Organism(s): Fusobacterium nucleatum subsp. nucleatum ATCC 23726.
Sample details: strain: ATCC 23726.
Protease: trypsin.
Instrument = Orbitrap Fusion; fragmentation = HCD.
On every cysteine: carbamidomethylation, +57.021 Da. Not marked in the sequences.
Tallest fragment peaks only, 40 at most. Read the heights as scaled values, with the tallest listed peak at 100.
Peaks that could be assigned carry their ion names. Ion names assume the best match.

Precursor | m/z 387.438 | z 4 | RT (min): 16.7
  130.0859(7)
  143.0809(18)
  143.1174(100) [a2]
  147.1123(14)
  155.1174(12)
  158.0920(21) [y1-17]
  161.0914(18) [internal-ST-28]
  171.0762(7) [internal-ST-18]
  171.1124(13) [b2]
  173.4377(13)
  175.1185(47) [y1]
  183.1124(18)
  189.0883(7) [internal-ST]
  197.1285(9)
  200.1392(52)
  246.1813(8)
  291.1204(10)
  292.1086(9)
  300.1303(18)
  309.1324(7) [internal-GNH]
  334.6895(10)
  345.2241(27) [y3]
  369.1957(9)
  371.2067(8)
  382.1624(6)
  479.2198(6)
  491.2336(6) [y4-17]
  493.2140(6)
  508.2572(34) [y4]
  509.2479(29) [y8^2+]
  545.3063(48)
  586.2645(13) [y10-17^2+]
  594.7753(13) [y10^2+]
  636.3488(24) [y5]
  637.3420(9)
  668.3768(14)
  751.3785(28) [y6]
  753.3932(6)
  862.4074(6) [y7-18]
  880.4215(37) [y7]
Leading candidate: GLSTGNHEDKM(diox)GIR
Posterior probability: 90%
Modified residues: dioxidation on M11
Formula: C61H103N21O24S
Theoretical neutral mass: 1545.7206 Da
Backbone bonds with an ion: 9 of 13
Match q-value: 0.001
Protein: Acyl-CoA dehydrogenase, C-terminal domain protein (acdA, D5REL3)
Position in protein: 190-203
Order not fixed by the main ion series: G1-L2, S3-T4, G5-N6, G12-I13